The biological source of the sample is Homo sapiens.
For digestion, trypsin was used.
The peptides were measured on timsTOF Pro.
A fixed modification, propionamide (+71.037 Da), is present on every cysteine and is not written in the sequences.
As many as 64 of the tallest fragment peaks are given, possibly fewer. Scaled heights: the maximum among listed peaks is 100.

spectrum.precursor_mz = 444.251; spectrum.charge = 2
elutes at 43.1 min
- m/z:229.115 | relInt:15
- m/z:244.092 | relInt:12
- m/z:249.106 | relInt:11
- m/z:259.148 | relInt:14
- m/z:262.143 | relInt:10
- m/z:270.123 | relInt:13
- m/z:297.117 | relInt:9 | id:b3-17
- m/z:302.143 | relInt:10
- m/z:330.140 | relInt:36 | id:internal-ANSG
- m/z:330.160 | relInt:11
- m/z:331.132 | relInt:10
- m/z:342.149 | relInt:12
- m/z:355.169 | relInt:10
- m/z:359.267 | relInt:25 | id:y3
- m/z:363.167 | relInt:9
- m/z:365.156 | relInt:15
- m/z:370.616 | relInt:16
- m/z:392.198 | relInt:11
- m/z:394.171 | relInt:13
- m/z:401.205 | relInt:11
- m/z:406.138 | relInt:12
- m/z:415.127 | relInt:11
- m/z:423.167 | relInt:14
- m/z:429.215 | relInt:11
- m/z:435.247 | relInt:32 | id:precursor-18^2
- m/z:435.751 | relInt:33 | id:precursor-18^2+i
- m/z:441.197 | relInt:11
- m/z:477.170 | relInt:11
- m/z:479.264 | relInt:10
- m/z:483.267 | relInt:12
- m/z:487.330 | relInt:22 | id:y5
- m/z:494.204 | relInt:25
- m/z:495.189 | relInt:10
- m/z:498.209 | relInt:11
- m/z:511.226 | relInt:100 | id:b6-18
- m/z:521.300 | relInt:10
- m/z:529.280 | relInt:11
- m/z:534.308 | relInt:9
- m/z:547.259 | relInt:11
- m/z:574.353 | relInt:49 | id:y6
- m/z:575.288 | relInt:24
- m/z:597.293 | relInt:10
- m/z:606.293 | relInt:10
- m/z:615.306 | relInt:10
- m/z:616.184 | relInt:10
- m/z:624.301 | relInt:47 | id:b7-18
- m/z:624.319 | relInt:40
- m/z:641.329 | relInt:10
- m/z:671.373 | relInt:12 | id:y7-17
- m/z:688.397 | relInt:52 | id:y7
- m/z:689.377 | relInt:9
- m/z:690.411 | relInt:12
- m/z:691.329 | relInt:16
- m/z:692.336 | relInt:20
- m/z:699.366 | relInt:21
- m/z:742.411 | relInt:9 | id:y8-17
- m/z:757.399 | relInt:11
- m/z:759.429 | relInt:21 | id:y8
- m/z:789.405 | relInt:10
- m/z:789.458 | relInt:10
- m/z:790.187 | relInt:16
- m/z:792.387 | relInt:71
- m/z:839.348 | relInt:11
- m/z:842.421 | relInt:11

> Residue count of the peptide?
It contains 9 residues.

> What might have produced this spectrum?
QANSGAIVK - 99%

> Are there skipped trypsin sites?
None were missed.

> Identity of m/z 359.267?
The peak at m/z 359.267 is the ion y3, which here means the last 3 residues (IVK), charge 1+.

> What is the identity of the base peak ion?
Ion b6-18 is the peak at m/z 511.226: the first 6 residues (QANSGA), charge 1+ after loss of water.